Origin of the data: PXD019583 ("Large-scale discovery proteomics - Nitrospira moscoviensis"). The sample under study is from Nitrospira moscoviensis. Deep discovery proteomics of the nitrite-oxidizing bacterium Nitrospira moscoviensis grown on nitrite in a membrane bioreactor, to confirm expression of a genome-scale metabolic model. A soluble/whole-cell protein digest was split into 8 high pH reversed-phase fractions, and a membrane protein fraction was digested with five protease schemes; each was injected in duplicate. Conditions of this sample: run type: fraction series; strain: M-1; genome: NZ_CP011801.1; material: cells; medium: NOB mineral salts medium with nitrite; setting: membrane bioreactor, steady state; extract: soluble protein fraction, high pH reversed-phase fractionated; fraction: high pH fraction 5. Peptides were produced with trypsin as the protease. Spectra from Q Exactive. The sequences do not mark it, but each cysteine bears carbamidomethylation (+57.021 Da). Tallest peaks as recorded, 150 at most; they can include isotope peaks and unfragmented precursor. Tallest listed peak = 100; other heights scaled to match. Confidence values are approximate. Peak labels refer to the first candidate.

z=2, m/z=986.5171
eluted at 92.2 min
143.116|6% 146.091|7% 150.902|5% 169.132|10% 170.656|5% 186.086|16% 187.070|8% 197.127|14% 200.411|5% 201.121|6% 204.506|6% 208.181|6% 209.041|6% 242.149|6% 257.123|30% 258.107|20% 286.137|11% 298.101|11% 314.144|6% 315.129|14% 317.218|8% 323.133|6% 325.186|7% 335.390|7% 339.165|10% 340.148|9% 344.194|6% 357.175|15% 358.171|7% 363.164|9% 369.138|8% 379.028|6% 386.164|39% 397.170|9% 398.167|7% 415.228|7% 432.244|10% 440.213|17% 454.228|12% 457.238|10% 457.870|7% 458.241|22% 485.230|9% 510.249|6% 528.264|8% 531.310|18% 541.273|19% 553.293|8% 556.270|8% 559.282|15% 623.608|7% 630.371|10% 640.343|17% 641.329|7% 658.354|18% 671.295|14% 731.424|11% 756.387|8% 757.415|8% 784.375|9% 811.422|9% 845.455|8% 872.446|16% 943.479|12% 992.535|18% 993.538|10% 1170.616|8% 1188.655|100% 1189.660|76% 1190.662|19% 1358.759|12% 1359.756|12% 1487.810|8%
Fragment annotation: y3 +AVK (317.22), y4 +D (432.24), y5 +V (531.31), y6 +V (630.37), y7 +T (731.42), y9 +FN (992.54), y11 +PV (1188.66), y13 +GI (1358.76), y14 +E (1487.81), b3 +AGQ (257.12), b4 +E (386.16), b5 +V (485.23), b7 +EG (671.30), b8 +I (784.38), b4-NH3 (369.14), a4 (358.17), a5 (457.24), a8 (756.39), int(VEG) (286.14), int(GQE) (315.13), int(QEV-H2O) (339.17), int(PVF) (344.19), int(QEV) (357.18), int(FNT) (363.16), int(PVFNT) (559.28), int(PVFNTV) (658.35), y9 iso1 (993.54), y11 iso1 (1189.66), y11 iso2 (1190.66), y13 iso1 (1359.76)
Best candidate: AGQEVEGIPVFNTVVDAVK
Chance of being right: 99%
Matched intensity: 58% | Bond coverage: 12 of 18 | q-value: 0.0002 | Species: Nitrospira moscoviensis